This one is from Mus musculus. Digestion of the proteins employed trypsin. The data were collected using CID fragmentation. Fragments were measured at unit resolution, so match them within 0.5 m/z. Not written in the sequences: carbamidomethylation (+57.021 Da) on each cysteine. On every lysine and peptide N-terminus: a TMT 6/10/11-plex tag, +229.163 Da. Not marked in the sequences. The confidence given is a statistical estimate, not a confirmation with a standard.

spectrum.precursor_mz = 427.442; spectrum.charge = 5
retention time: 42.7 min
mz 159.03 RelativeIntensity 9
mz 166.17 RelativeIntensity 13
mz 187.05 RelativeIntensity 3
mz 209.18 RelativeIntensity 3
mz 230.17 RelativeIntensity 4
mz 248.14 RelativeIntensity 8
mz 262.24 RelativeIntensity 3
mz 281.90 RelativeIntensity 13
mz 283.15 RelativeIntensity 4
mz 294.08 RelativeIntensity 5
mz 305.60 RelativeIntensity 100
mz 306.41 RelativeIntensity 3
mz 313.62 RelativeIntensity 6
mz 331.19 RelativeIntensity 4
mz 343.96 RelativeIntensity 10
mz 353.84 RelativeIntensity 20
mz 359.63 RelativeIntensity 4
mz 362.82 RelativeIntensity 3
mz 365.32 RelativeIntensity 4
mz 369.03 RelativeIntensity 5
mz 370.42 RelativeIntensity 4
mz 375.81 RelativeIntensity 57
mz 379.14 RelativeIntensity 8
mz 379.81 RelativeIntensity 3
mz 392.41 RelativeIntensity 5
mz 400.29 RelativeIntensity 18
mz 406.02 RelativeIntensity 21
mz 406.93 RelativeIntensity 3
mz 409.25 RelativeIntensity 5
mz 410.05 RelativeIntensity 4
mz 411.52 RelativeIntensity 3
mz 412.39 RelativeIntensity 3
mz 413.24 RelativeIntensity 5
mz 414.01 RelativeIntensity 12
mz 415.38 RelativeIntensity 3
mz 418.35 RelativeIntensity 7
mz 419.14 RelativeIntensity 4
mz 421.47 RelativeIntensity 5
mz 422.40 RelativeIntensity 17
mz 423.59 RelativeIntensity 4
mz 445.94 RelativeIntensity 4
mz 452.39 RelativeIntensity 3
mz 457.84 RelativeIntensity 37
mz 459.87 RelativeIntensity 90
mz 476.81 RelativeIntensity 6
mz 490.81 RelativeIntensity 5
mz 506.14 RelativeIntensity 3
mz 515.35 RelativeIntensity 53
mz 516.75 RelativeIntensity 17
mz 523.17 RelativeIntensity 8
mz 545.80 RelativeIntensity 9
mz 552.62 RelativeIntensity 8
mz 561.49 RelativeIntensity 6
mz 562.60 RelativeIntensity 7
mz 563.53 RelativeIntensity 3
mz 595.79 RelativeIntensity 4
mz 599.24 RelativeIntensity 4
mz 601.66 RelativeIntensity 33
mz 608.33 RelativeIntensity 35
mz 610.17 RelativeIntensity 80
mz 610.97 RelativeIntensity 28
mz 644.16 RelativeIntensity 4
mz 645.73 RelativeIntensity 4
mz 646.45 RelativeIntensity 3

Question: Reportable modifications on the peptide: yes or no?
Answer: No, nothing to report.

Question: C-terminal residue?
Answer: Arginine, symbol R.

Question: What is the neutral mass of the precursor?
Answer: First m/z − 1.00728, then × 5: 2132.174 Da.

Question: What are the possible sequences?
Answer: KYPAWDAHFIDRR
Est. probability: 99%

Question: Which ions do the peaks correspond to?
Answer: 159.03 imm W | 166.17 y2++ | 281.90 y6+++ | 305.60 y7+++ | 331.19 y2 | 343.96 y8+++ | 353.84 y5++ | 375.81 b2++ | 406.02 y9+++ | 422.40 y6++ | 457.84 y7++ | 459.87 b4++ | 515.35 y8++ | 608.33 y9++ | 610.17 b6++

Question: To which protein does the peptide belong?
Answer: XK-related protein 7 (Xkr7, Q5GH64), residues 532 to 544.

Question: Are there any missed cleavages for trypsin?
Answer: Missed cleavage count: 2; located after K1 and R12.